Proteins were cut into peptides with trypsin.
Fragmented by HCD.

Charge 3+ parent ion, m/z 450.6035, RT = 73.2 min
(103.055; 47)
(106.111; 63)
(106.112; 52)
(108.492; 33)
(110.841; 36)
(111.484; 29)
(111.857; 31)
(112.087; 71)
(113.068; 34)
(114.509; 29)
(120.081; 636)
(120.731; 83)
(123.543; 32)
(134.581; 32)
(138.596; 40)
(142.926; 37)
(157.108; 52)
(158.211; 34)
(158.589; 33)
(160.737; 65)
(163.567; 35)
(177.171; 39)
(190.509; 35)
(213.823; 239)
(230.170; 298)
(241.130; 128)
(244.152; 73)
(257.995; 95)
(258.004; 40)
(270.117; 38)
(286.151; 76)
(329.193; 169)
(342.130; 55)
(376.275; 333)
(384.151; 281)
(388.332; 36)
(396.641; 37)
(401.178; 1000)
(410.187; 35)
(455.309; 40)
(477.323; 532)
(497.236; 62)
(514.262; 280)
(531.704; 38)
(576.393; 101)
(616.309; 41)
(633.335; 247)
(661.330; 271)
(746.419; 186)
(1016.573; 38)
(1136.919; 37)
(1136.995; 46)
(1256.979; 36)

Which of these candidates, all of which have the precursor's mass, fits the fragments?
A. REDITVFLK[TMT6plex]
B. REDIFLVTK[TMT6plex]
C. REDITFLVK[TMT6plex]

B, namely REDIFLVTK[TMT6plex].

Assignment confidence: almost certain
Fragment ions:
401.178: b(3)
120.081: F immonium
477.323: y(2)
376.275: y(1)
230.170: cleaved tag
384.151: b(3)-NH3
514.262: b(4)
661.330: b(5)
633.335: a(5)
576.393: y(3)
286.151: b(2)
112.087: R-NH3 immonium
497.236: b(4)-NH3